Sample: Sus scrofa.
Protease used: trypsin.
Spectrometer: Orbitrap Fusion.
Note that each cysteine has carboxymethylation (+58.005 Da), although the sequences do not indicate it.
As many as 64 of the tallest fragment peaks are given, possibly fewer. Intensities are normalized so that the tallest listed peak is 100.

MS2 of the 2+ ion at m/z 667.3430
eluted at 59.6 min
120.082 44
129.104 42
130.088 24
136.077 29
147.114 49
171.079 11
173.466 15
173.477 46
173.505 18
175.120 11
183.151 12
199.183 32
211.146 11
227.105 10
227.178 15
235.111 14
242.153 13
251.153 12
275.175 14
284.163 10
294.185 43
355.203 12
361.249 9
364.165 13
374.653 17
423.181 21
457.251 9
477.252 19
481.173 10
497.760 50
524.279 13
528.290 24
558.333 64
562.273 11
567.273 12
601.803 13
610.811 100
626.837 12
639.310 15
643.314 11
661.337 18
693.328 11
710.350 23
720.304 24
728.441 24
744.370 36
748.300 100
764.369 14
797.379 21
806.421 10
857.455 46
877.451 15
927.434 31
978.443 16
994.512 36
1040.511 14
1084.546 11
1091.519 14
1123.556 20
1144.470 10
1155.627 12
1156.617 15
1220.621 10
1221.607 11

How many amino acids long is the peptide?
The peptide has 11 residues.

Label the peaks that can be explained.
y10^2 = 610.811, y8^2 = 497.760, y1 = 147.114, y7 = 857.455, F immonium = 120.082, y2 = 294.185, y1-H2O = 129.104, y6 = 744.370, y8 = 994.512, Y immonium = 136.077, y1-NH3 = 130.088, y4 = 528.290, y9 = 1123.556, b4 = 477.252, b8 = 877.451, internal-AY = 235.111, b9 = 1040.511, y10-H2O^2 = 601.803, internal-PEH = 364.165, a2 = 183.151, internal-HL = 251.153, b2 = 211.146, y5 = 643.314, internal-PEHLTD = 693.328, y9^2 = 562.273, y10 = 1220.621, internal-PE = 227.105, b7 = 806.421, y3 = 457.251

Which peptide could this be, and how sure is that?
#1 IPEHLTDAYFK, very high

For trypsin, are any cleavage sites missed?
The peptide contains none.